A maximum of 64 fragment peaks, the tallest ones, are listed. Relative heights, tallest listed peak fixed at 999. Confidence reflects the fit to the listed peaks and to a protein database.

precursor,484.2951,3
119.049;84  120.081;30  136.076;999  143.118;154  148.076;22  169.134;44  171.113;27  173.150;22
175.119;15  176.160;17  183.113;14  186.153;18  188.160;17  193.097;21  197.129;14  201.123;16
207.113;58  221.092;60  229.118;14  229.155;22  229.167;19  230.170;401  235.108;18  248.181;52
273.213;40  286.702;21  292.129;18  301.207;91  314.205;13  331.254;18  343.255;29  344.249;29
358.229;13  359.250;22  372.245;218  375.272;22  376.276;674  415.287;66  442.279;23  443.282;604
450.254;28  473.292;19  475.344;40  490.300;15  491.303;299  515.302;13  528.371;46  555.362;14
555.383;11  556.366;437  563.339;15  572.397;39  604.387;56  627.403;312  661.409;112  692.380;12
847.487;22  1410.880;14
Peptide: [TMT6plex]-AAAIAYGLDK[TMT6plex]
How sure: low, 50%
Lower-ranked matches: [TMT6plex]-AAALAYGLDK[TMT6plex] - low, 50%
The sequence fits with Ile and with Leu.
Observed mass: 1449.863 Da
Ion assignments, taking the likeliest candidate: 376.28 y1; 491.30 y2; 604.39 y3; 661.41 y4; 301.21 b1; 372.25 b2; 443.28 b3; 556.37 b4; 627.40 b5; 847.49 b7; 359.25 y1-NH3; 473.29 y2-H2O; 273.21 a1; 344.25 a2; 415.29 a3; 528.37 a4; 143.12 int(GL-CO); 171.11 int(GL); 193.10 int(YG-CO); 201.12 int(LD-CO); 207.11 int(AY-CO); 221.09 int(YG); 229.12 int(LD); 235.11 int(AY); 292.13 int(AYG); 136.08 imm(Y); 230.17 cleaved tag

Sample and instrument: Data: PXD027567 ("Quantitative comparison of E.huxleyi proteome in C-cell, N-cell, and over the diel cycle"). Sampled organism(s): Emiliania huxleyi. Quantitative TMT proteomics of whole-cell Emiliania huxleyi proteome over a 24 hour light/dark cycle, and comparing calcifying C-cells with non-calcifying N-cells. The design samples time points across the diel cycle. The protease used was trypsin. Note that the data were acquired on Q Exactive HF with HCD fragmentation.